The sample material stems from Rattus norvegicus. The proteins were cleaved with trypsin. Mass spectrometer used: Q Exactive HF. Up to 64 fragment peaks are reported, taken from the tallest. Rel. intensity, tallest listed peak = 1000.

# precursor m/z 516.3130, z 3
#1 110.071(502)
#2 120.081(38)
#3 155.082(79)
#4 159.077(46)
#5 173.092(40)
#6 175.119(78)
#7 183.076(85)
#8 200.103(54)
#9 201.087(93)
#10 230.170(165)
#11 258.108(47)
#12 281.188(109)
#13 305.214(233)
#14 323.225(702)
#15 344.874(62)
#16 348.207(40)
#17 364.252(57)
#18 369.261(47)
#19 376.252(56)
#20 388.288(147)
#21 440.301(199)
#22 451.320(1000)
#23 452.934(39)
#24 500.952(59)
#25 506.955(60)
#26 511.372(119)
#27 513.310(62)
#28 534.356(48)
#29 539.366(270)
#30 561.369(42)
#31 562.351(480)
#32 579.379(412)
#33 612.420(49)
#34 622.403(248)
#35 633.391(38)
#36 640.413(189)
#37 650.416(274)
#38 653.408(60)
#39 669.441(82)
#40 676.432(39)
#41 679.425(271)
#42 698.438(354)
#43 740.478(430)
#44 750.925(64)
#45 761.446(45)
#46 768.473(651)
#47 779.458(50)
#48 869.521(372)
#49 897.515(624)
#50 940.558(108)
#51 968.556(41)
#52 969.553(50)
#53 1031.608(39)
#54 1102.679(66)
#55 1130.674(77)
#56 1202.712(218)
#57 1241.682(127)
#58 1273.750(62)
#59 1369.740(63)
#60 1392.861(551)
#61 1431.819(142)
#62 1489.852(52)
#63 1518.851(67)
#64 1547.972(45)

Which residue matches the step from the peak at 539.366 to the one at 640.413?
Gap: 101.047 | Match: threonine (T) | Residue mass: 101.048

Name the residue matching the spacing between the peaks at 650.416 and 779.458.
gap=129.042; residue=glutamate (E); residue mass=129.043

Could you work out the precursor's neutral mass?
It comes to 1545.917 Da, via (m/z − 1.00728) × 3.

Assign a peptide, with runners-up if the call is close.
RIVAVTGAEAQK(+304.21) [secure]

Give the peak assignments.
y1 451.320 | y2 579.379 | y3 650.416 | y4 779.458 | b3 369.261 | b4 440.301 | b5 539.366 | b6 640.413 | b8 768.473 | b9 897.515 | b10 968.556 | y2-18 561.369 | y2-17 562.351 | y3-17 633.391 | y4-18 761.446 | b6-18 622.403 | b7-18 679.425 | a5 511.372 | a6 612.420 | a8 740.478 | a9 869.521 | a10 940.558 | internal-TG 159.077 | internal-AE-28 173.092 | internal-AE-18 183.076 | internal-AQ 200.103 | internal-AE 201.087 | internal-GAE 258.108 | cleaved tag 305.214

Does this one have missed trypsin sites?
No cut occurred after R1, so the count is 1.